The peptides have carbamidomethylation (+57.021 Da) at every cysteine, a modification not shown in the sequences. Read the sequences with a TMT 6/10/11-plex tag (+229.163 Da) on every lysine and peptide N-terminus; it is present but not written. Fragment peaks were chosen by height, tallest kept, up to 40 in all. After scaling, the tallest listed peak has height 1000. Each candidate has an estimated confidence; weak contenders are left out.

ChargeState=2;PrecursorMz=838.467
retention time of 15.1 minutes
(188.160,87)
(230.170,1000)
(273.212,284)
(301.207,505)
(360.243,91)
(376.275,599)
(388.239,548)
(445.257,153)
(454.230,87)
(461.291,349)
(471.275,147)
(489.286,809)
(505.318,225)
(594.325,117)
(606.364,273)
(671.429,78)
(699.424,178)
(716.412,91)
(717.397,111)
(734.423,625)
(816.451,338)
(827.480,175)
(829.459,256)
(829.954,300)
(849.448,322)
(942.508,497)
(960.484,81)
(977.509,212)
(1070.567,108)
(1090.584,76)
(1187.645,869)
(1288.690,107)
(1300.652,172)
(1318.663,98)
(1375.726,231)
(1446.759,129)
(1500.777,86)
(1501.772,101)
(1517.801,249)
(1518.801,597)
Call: ASTPLQDQTEK
ID confidence: 99%
PTMs: only the fixed ones | Molecular formula: C66[13C]8H124N16[15N]2O25 | Monoisotopic mass: 1674.9194 Da | Cleavages seen: 10 of 10
Interpreted peaks: y1 (376.275), y2 (505.318), y3 (606.364), y4 (734.423), y5 (849.448), y6 (977.509), y7 (1090.584), y8 (1187.645), y8^2 (594.325), y9 (1288.690), y10 (1375.726), b1 (301.207), b2 (388.239), b3 (489.286), b5 (699.424), b6 (827.480), b7 (942.508), b8 (1070.567), b10 (1300.652), y4-18 (716.412), y4-17 (717.397), y6-17 (960.484), b3-18 (471.275), a1 (273.212), a2 (360.243), a3 (461.291), a5 (671.429), prec-18^2 (829.459), prec-17^2 (829.954), internal-PLQD (454.230), tag ion (230.170)

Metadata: The analysed material came from Gallus gallus. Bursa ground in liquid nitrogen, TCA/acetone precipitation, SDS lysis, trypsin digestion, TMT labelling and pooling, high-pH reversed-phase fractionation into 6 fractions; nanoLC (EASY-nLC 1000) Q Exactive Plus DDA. Conditions of this sample: strain: specific-pathogen-free chicken; material: bursa of Fabricius; fraction: 5. Enzyme: trypsin. MS/MS on Q Exactive Plus, fragmentation by HCD.